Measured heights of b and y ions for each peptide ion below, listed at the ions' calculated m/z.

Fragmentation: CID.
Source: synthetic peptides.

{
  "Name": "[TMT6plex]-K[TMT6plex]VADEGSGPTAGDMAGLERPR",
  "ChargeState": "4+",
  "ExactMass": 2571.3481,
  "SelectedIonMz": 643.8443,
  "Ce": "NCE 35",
  "masses": [214.640,272.172,294.218,335.703,343.752,364.214,367.854,379.270,391.533,399.733,425.215,428.273,436.784,465.253,476.574,501.305,505.584,522.766,524.591,529.816,551.277,557.315,567.606,573.332,586.796,587.428,601.843,629.627,650.369,662.650,670.399,685.846,686.497,700.893,714.357,727.421,736.411,757.534,764.922,767.735,786.383,798.458,800.086,822.436,850.905,872.561,887.956,908.418,923.474,929.499,943.937,951.985,993.471,1001.603,1008.527,1058.625,1073.049,1101.547,1145.657,1202.678],
  "heights": [5,6,5,1,9,4,2,7,2,5,1,8,72,70,1,14,4,4,1,13,10,6,3,18,7,9,20,12,2,5,4,9,9,15,13,16,11,6,6,23,25,5,14,100,53,6,22,11,4,8,5,7,4,2,1,3,17,1,1,2],
  "label": ["y3 2+","y2","b1 2+","y5 2+","b2 2+","y6 2+","y10 3+","b3 2+","y11 3+","y7 2+","y12 3+","y3","b4 2+","y8 2+","y14 3+","b5 2+","y15 3+","y9 2+","y16 3+","b6 2+","y10 2+","y4","y17 3+","b7 2+","y11 2+","b1","b8 2+","y19 3+","b9 2+","y20 3+","y5","y13 2+","b2","b10 2+","y14 2+","y6","b11 2+","b3","b12 2+","b19 3+","y16 2+","y7","b20 3+","b13 2+","y17 2+","b4","b14 2+","y18 2+","b15 2+","y8","y19 2+","b16 2+","y20 2+","b5","b17 2+","b6","b18 2+","y10","b7","b8"]
}

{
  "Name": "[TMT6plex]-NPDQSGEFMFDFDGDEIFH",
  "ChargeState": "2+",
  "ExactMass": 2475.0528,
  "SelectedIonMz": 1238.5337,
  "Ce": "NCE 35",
  "masses": [344.213,416.229,441.266,545.272,547.725,556.293,660.299,684.351,717.320,760.314,771.383,824.835,828.405,832.347,853.346,896.862,957.448,960.891,979.416,1066.931,1094.443,1104.516,1241.511,1372.551,1382.625,1497.652,1519.620,1644.720,1648.662,1705.684,1759.747,1792.716,1816.769,1920.775,1931.796],
  "heights": [1,4,2,11,3,55,3,15,85,3,11,3,11,14,2,1,68,3,72,8,32,77,1,10,51,100,19,18,2,6,88,4,3,7,27],
  "label": ["b1","y3","b2","y4","y9 2+","b3","y5","b4","y6","y12 2+","b5","y13 2+","b6","y7","y14 2+","y15 2+","b7","y16 2+","y8","y18 2+","y9","b8","y10","y11","b10","b11","y12","b12","y13","y14","b13","y15","b14","y16","b15"]
}

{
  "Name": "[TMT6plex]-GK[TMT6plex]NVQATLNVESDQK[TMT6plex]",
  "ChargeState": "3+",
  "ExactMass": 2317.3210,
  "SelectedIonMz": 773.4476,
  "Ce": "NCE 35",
  "masses": [376.276,379.750,429.284,493.313,504.334,528.832,579.356,581.319,619.361,631.843,635.898,644.450,692.919,706.393,731.391,742.453,758.492,806.975,835.436,837.947,850.491,857.561,908.004,934.504,972.034,985.620,1016.576,1048.547,1056.657,1157.704,1161.631,1262.679,1270.788,1333.716,1384.831,1461.775],
  "heights": [12,5,8,40,66,28,79,1,16,1,53,3,100,54,2,76,6,49,67,2,20,5,51,23,16,7,1,41,6,6,12,8,5,6,2,3],
  "label": ["y1","b3 2+","b4 2+","b5 2+","y2","b6 2+","b7 2+","y8 2+","y3","y9 2+","b8 2+","b2","b9 2+","y4","y11 2+","b10 2+","b3","b11 2+","y5","y13 2+","b12 2+","b4","b13 2+","y6","b14 2+","b5","y14 2+","y7","b6","b7","y8","y9","b8","y10","b9","y11"]
}

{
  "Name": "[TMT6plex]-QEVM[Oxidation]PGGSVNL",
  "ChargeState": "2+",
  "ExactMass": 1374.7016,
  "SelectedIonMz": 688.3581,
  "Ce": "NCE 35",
  "masses": [246.145,345.213,358.229,432.245,487.271,489.267,586.340,643.341,733.375,790.376,887.449,889.445,944.471,1018.487,1031.503,1130.571],
  "heights": [10,4,1,3,2,2,19,74,100,12,5,2,11,1,10,30],
  "label": ["y2","y3","b1","y4","b2","y5","b3","y7","b4","y8","b6","y9","b7","y10","b8","b9"]
}

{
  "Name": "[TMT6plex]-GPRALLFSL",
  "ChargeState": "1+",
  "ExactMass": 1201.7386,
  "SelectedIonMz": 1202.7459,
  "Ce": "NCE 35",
  "masses": [479.286,540.346,611.383,663.408,724.467,819.509,837.551,916.561,984.619,1071.651],
  "heights": [1,29,11,1,14,8,21,39,47,100],
  "label": ["y4","b3","b4","y6","b5","y7","b6","y8","b7","b8"]
}

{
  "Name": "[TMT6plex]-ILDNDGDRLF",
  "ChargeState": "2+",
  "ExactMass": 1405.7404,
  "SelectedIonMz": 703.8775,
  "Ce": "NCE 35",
  "masses": [279.170,343.254,418.698,435.271,456.338,476.212,532.754,550.298,564.796,571.365,607.320,621.338,685.408,722.347,800.435,836.390,857.457,951.417,972.484,1064.501],
  "heights": [1,14,3,32,11,1,1,2,35,69,100,33,11,2,80,56,3,8,31,18],
  "label": ["y2","b1","y7 2+","y3","b2","y8 2+","y9 2+","y4","b8 2+","b3","y5","b9 2+","b4","y6","b5","y7","b6","y8","b7","y9"]
}

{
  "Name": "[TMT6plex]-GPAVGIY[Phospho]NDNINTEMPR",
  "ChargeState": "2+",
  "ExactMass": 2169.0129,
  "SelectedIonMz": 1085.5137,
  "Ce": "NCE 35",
  "masses": [384.244,403.212,455.282,487.740,532.255,554.350,602.275,611.371,633.302,723.790,724.456,747.345,780.332,808.842,858.377,860.429,893.895,942.422,967.485,974.472,1089.499,1196.555,1203.542,1310.598,1423.682,1446.572,1537.725,1559.656,1616.677,1715.746,1767.815,1786.783,1883.836,1898.856,1995.908],
  "heights": [3,12,30,1,4,43,1,18,10,2,16,17,1,3,2,10,4,8,11,100,2,67,6,8,10,11,9,6,44,11,6,4,8,11,3],
  "label": ["b2","y3","b3","y8 2+","y4","b4","y10 2+","b5","y5","y11 2+","b6","y6","y12 2+","y13 2+","y14 2+","y7","y15 2+","y16 2+","b7","y8","y9","b9","y10","b10","b11","y11","b12","y12","y13","y14","b14","y15","y16","b15","b16"]
}

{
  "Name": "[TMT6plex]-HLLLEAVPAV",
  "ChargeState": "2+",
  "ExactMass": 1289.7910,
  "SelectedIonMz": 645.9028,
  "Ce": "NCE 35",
  "masses": [286.176,385.245,418.266,453.784,503.318,551.845,587.363,593.397,835.524,906.561,1005.629],
  "heights": [40,2,1,28,23,4,11,1,2,5,100],
  "label": ["y3","y4","b5 2+","b6 2+","b7 2+","b8 2+","b9 2+","b3","b5","b6","b7"]
}

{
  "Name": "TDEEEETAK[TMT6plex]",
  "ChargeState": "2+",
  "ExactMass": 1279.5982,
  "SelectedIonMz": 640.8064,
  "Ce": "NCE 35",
  "masses": [217.082,376.276,447.313,468.248,475.167,532.769,548.361,604.210,677.403,733.252,806.446,834.300,905.337,935.488,1064.531],
  "heights": [3,100,60,2,15,15,65,35,36,26,22,28,35,8,1],
  "label": ["b2","y1","y2","y6 2+","b4","y7 2+","y3","b5","y4","b6","y5","b7","b8","y6","y7"]
}